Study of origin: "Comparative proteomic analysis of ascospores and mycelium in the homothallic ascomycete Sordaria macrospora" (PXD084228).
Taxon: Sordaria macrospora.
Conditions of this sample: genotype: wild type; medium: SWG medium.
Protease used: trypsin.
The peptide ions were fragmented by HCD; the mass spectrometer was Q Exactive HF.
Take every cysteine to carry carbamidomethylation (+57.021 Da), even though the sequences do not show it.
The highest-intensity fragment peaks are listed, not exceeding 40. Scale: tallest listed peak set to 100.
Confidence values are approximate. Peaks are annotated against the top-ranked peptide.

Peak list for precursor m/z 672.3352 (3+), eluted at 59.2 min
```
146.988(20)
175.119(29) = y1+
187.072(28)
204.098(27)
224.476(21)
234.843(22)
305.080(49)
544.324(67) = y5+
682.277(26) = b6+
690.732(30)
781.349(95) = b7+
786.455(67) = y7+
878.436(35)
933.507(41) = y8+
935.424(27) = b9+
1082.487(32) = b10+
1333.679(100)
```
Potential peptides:
#1 VNDHTDVPGFFLENAIAR - 90%
PTMs: none
Formula: C90H135N25O28
Theoretical neutral mass: 2013.9908 Da
Bond coverage: 7 of 17
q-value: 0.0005
Protein: UDP-glucose:glycoprotein glucosyltransferase (SMACR_03536, A0A8S9A3Y6)
Precursor neutral mass: 2013.984 Da
Stretches of unproven order: V1-D6, P8-G9, L12-E13, N14-A17